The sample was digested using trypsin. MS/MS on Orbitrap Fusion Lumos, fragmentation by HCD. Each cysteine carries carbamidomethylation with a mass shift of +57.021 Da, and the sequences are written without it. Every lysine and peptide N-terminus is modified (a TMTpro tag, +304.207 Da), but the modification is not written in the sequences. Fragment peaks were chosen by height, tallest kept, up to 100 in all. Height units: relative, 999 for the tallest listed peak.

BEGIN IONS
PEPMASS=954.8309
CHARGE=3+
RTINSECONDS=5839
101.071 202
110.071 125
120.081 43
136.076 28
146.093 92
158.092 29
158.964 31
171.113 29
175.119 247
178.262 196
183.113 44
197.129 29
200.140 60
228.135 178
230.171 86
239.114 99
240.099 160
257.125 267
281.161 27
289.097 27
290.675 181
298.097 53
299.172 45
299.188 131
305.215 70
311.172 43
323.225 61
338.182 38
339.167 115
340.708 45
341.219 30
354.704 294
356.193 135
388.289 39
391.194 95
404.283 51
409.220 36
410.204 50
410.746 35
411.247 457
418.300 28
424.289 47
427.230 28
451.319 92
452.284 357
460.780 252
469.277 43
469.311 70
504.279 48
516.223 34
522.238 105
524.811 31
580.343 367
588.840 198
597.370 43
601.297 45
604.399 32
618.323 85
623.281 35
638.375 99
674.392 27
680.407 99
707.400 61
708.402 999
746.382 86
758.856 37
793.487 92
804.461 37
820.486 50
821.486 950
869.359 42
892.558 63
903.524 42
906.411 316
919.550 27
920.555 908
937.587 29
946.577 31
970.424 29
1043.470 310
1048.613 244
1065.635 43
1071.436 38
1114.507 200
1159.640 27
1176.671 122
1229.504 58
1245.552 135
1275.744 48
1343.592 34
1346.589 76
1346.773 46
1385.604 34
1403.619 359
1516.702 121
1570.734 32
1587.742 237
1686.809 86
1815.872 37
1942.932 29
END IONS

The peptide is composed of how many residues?
22 amino acid residues.

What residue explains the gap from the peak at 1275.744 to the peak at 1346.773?
gap=71.029; residue=alanine (A); residue mass=71.037

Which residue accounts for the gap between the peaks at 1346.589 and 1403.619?
Subtraction gives 57.030, which matches the residue mass of glycine (G) (57.021).

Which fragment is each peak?
175.119 is y1 +R | 391.194 is y3 +TD | 504.279 is y4 +L | 618.323 is y5 +N | 746.382 is y6 +Q | 906.411 is y7 +C | 1043.470 is y8 +H | 522.238 is y8^2+ | 1114.507 is y9 +A | 1245.552 is y10 +M | 623.281 is y10^2+ | 1346.589 is y11 +T | 1403.619 is y12 +G | 1516.702 is y13 +L | 758.856 is y13^2+ | 1587.742 is y14 +A | 1686.809 is y15 +V | 1942.932 is y17 +QQ | 452.284 is b1 +F | 580.343 is b2 +Q | 708.402 is b3 +Q | 821.486 is b4 +L | 920.555 is b5 +V | 1048.613 is b6 +Q | 1176.671 is b7 +Q | 1275.744 is b8 +V | 1346.773 is b9 +A | 158.092 is y1-NH3 | 601.297 is y5-NH3 | 1385.604 is y12-H2O | 804.461 is b4-NH3 | 903.524 is b5-NH3 | 1159.640 is b7-NH3 | 424.289 is a1 | 680.407 is a3 | 793.487 is a4 | 892.558 is a5 | 171.113 is int. VA | 200.140 is int. VQ-CO | 228.135 is int. VQ | 257.125 is int. QQ | 289.097 is int. CQ | 298.097 is int. HC | 299.172 is int. QVA | 341.219 is int. QLV | 356.193 is int. VQQ | 427.230 is int. QQVA | 469.277 is int. QQLV | 516.223 is int. CQNL | 101.071 is imm(Q) | 110.071 is imm(H) | 120.081 is imm(F) | 305.215 is tag ion

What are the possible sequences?
- FQQLVQQVALGTMAHCQNLTDR (confidence 0.99)